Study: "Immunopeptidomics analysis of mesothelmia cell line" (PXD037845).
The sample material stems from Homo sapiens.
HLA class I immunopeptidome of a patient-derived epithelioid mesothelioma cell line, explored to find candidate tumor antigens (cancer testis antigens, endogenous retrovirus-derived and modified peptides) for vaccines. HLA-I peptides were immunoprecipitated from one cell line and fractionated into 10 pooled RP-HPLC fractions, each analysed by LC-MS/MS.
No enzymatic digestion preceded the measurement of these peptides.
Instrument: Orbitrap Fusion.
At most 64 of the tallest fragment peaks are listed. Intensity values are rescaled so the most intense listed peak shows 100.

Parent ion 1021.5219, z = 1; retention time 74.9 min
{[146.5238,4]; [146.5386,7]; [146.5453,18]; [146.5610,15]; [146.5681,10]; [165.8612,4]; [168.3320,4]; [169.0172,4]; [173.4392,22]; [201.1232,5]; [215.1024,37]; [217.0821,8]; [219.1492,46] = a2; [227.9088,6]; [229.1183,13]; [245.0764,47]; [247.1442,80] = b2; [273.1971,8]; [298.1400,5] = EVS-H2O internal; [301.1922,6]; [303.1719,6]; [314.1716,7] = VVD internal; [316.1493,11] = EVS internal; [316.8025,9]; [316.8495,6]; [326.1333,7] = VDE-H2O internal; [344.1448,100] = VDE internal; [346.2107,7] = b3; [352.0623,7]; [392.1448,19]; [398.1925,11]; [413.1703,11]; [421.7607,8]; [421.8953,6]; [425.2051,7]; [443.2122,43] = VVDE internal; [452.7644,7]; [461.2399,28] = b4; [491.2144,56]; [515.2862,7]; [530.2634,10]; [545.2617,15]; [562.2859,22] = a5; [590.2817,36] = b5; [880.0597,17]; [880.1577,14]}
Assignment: FVVDEVSNI (95%)
PTMs: none
Monoisotopic mass: 1020.5128 Da
Mass error: +1.8 ppm
Bonds covered: 4 of 8
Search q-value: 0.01
Protein: Dynein light chain Tctex-type 1 (DYNLT1, P63172)
Position in protein: 12-20
Order not fixed by the main ion series: F1-V2, V6-I9